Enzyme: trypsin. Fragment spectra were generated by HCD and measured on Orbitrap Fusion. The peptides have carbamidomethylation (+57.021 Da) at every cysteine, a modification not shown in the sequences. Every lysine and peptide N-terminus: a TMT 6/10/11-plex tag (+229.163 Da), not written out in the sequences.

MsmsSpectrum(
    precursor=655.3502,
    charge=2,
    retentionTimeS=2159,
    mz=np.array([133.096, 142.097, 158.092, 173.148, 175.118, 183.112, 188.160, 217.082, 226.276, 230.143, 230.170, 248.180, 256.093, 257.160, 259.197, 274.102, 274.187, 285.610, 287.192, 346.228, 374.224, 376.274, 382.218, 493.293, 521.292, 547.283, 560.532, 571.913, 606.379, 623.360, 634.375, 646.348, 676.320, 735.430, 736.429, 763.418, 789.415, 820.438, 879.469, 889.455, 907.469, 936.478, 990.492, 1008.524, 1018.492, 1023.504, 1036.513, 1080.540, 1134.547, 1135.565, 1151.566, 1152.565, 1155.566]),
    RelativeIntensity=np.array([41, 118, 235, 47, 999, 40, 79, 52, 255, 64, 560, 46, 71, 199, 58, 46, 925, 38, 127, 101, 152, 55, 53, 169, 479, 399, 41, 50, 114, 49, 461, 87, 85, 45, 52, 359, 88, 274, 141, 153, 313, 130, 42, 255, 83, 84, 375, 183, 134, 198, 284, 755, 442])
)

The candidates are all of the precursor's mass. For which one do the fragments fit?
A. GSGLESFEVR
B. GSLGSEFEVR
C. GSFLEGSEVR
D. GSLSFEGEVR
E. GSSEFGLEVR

C, i.e. GSFLEGSEVR. Per candidate, the matched b and y ions number 10 for A, 9 for B, 15 for C, 9 for D and 9 for E.

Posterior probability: 99%
Identified fragments: 158.092 y1-NH3, 175.118 y1, 217.082 int SE, 230.170 whole tag, 256.093 int EGS-H2O, 257.160 y2-NH3, 259.197 a1, 274.102 int EGS, 274.187 y2, 287.192 b1, 346.228 a2, 374.224 b2, 493.293 a3, 521.292 b3, 547.283 y5, 606.379 a4, 634.375 b4, 646.348 parent-H2O 2+, 676.320 y6, 763.418 b5, 789.415 y7, 820.438 b6, 889.455 b7-H2O, 907.469 b7, 936.478 y8, 1008.524 a8, 1023.504 y9, 1036.513 b8